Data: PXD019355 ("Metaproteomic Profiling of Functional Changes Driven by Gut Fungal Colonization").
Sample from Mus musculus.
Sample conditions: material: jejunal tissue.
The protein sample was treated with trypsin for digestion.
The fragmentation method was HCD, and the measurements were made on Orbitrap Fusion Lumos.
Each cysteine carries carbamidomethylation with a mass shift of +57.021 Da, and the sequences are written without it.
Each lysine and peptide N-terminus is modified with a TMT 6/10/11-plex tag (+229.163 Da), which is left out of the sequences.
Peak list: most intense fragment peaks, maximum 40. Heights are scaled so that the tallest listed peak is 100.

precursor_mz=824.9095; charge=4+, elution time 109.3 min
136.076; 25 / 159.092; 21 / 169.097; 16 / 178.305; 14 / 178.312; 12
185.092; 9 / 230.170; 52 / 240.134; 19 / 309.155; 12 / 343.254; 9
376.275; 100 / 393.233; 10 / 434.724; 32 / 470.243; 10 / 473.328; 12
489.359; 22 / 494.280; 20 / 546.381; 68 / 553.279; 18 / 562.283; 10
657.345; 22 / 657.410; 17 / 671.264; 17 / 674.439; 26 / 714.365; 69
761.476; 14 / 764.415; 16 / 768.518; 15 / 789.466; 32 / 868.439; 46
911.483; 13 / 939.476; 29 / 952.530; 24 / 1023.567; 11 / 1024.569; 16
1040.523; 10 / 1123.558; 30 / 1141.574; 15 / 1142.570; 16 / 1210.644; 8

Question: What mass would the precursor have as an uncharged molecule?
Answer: Neutral mass = 4 × (m/z − 1.00728) = 3295.609 Da.

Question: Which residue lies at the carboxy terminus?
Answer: It is lysine (K).

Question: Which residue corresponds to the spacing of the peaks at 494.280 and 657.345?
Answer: For a gap of 163.065, the match is tyrosine (Y), with residue mass 163.063.

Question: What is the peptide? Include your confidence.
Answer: YTYGPGATTIYPAAGGSDDWAYDQGIK
Conf.: 0.99

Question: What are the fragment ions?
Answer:
136.08 → imm Y
159.09 → imm W
169.10 → int PA
230.17 → whole tag
240.13 → int PAA
376.28 → y1
393.23 → b1
489.36 → y2
494.28 → b2
546.38 → y3
657.35 → b3
657.41 → y4-NH3
674.44 → y4
714.37 → b4
789.47 → y5
868.44 → b6
911.48 → a7
939.48 → b7
952.53 → y6
1023.57 → y7
1040.52 → b8
1123.56 → b9-H2O
1141.57 → b9
1142.57 → b9 13C

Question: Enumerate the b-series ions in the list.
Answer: b1, b2, b3, b4, b6, b7, b8 and b9.